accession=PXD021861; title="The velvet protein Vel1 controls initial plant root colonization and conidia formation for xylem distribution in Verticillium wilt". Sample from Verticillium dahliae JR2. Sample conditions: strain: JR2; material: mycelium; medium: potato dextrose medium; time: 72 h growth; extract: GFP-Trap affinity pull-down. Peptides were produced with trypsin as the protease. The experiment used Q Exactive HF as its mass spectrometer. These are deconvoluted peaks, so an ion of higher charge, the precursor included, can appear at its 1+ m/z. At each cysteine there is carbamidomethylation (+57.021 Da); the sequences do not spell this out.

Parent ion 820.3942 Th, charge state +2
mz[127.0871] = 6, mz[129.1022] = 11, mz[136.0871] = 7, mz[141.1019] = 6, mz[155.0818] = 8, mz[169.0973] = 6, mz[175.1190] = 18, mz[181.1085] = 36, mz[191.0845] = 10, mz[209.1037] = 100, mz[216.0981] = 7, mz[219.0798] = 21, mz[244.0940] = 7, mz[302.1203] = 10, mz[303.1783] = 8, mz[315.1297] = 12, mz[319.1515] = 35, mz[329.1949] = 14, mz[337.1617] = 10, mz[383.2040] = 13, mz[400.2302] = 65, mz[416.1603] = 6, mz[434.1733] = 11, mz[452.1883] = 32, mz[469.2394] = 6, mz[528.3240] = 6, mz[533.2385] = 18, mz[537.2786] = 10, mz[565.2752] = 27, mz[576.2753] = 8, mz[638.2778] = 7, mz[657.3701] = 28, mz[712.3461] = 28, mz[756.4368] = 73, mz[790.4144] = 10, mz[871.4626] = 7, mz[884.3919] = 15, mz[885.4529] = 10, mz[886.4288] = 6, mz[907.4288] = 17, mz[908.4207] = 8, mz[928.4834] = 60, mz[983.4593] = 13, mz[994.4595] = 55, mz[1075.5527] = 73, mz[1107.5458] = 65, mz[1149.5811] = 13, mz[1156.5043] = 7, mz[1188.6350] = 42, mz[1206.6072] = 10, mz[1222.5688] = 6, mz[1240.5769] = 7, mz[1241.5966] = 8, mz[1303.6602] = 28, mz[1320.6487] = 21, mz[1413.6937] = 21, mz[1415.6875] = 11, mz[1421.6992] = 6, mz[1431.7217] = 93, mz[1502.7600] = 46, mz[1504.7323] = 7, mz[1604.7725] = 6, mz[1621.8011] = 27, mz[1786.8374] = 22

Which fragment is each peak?
y1 175.1190, y2 303.1783, y5 576.2753, y8 907.4288, y9 994.4595, y10 1107.5458, y11 1206.6072, y12 1320.6487, y13 1421.6992, b2 219.0798, b4 434.1733, b5 533.2385, b2-CH4SO 155.0818, b3-H2O 302.1203, b4-H2O 416.1603, b5-CH4SO 469.2394, a2 191.0845, int(GEQ) 315.1297

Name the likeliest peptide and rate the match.
M(+15.99)ATNVLSSPFSGEQR
Estimated confidence: 0.99
Also possible: -

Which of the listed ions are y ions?
y1, y2, y5, y8, y9, y10, y11, y12 and y13.

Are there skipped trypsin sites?
None present.